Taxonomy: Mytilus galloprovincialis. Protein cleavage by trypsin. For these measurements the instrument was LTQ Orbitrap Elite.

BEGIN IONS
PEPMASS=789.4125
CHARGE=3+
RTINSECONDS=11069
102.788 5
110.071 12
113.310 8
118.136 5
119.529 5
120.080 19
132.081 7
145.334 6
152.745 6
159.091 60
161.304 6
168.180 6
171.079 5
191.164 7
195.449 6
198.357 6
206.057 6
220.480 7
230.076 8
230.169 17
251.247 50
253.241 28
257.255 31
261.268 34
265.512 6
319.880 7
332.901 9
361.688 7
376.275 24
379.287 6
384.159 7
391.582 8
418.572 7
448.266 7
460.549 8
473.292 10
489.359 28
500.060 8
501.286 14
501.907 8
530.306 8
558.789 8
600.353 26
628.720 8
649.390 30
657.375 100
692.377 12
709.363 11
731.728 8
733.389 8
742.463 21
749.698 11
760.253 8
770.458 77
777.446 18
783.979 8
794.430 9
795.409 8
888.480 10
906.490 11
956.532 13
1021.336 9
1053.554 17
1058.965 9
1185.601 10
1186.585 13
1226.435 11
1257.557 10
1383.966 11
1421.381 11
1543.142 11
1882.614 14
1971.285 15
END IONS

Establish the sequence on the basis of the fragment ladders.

Since the precursor at m/z 789.4125 has charge 3+, its neutral mass is 2365.216 Da.

y series, reading in from the C-terminus, initial value water plus a proton (19.018):
y1 376.275: +357.257 = K(+229.16)
y2 489.359: +113.084 = L/I
y3 649.390: +160.031 = C(+57.02)
y4 777.446: +128.056 = Q
y5 906.490: +129.044 = E
y6 1053.554: +147.064 = F
Mass difference, last y ion to MH+: 1312.67 = a gap of unknown composition

Starting from a proton (1.007), the b series reads from the N-terminus:
b 501.286: +500.279 = a gap that fits D + R, after taking off the terminal +229.16 (order open)
b 600.353: +99.067 = V
b 657.375: +57.022 = G
b 770.458: +113.083 = L/I
b 956.532: +186.074 = W
b 1185.601: +229.069 = a gap that fits D + N (order open)

Joining the ladders at b 1185.601 and y 1053.554: 128.08 = Q

Putting the steps together: [500.279 Da]VGLW[229.069 Da]QFEQC[Carbamidomethyl]LK[TMT6plex]. This is not a full sequence. L = Leu or Ile.

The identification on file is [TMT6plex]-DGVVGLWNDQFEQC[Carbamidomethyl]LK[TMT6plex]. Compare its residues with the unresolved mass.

- [TMT6plex]-DGV: calculated 500.280, observed 500.279
- ND: calculated 229.070, observed 229.069
Peptide mass: 2365.214 Da (calculated).

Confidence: 99%
Marked peaks: {"y1": 376.275, "y2": 489.359, "y3": 649.390, "y4": 777.446, "y5": 906.490, "y6": 1053.554, "b3": 501.286, "b4": 600.353, "b5": 657.375, "b6": 770.458, "b7": 956.532, "b9": 1185.601, "y5-H2O": 888.480, "a3": 473.292, "a6": 742.463, "int(ND)": 230.076, "imm(F)": 120.080, "imm(W)": 159.091, "whole tag": 230.169}